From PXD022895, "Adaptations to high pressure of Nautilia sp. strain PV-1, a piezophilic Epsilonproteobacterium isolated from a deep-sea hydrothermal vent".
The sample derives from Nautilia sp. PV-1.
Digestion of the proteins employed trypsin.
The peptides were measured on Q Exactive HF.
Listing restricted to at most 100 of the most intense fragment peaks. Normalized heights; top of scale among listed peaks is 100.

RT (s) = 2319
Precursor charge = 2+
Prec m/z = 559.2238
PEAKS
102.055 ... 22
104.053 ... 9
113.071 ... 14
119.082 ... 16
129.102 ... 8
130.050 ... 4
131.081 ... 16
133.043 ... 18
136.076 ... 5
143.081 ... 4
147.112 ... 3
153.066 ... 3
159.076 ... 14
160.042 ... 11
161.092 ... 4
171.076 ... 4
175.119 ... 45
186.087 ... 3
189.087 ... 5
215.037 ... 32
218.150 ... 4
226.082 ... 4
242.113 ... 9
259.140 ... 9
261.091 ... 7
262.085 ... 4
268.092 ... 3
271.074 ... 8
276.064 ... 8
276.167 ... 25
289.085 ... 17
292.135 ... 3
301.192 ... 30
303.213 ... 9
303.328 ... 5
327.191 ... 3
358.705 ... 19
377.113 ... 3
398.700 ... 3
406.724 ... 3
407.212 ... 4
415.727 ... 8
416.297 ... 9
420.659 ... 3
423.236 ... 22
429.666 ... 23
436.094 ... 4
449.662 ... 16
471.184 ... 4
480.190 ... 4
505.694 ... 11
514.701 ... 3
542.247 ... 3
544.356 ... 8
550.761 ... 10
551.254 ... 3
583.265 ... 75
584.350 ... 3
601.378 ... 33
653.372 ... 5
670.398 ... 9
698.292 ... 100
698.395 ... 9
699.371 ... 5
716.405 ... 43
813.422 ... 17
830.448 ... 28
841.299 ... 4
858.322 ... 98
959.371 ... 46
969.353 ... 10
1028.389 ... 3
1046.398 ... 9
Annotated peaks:
y1 175.119
y2 276.167
y3 423.236
y4 583.265
y4++ 292.135
y5 698.292
y6 858.322
y6++ 429.666
y7 959.371
y7++ 480.190
y8 1046.398
b2 159.076
y2-NH3 259.140
y6-NH3 841.299
y6-H2O++ 420.659
y7-H2O++ 471.184
y8-H2O 1028.389
y8-H2O++ 514.701
b3-H2O 242.113
a2 131.081
internal-ST-CO 161.092
internal-ST-H2O 171.076
internal-ST 189.087
internal-TC[Carbamidomethyl] 262.085
internal-C[Carbamidomethyl]D 276.064
internal-TC[Carbamidomethyl]D 377.113
internal-C[Carbamidomethyl]DC[Carbamidomethyl] 436.094
Imm-C(cam) 133.043
Assignment: ASTC[Carbamidomethyl]DC[Carbamidomethyl]FTR (near certain)
Modified residues: carbamidomethylation on C4 and carbamidomethylation on C6
Elemental formula: C43H68N14O17S2
Precursor mass error: +0.2 ppm
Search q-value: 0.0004
Source protein: Fumarate hydratase, alpha subunit (NAMH_1233, B9L5I8)
Neutral mass: 1116.433 Da
Order not fixed by the main ion series: none